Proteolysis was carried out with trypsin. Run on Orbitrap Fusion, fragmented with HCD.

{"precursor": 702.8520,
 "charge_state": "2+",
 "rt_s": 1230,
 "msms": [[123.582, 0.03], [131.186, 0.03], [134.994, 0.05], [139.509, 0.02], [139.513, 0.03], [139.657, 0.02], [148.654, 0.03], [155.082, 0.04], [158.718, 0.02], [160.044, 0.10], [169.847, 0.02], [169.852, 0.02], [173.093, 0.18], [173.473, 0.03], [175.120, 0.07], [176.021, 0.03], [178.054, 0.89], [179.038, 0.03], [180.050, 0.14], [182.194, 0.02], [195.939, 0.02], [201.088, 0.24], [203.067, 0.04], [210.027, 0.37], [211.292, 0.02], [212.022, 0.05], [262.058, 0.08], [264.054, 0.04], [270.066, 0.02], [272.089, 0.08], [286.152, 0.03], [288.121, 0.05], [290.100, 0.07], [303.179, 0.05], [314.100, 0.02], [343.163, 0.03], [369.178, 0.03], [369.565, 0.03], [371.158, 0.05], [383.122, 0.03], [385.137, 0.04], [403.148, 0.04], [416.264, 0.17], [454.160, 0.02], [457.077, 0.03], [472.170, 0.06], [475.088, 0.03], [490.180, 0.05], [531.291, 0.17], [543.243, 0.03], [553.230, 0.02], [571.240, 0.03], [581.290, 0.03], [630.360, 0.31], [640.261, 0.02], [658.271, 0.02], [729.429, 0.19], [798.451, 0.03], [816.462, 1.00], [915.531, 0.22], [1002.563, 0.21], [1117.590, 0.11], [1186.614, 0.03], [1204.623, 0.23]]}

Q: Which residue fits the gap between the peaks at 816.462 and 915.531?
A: Between the peaks lies a gap of 99.069, matching valine (V), for which the residue mass is 99.068.

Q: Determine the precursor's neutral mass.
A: Applying (m/z − 1.00728) × 2 yields 1403.689 Da.

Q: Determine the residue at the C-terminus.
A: Arginine [R].

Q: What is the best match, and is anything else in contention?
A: AESDSVSVVDIQR, confident, 99%

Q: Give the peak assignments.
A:
mz,ion
175.120,y1
303.179,y2
416.264,y3
531.291,y4
630.360,y5
729.429,y6
816.462,y7
915.531,y8
1002.563,y9
1117.590,y10
1204.623,y11
201.088,b2
288.121,b3
403.148,b4
490.180,b5
286.152,y2-17
798.451,y7-18
1186.614,y11-18
385.137,b4-18
472.170,b5-18
571.240,b6-18
658.271,b7-18
173.093,a2
203.067,internal SD
272.089,internal SDS-18
290.100,internal SDS

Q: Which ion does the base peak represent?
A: It is y7 at m/z 816.462: the last 7 residues (SVVDIQR), charge 1+.

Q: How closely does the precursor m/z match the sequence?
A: The calculated m/z is 702.8519, so the error is +0.1 ppm.

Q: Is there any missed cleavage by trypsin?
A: No.

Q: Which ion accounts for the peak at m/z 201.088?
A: Ion b2 is the peak at m/z 201.088: the first 2 residues (AE), charge 1+.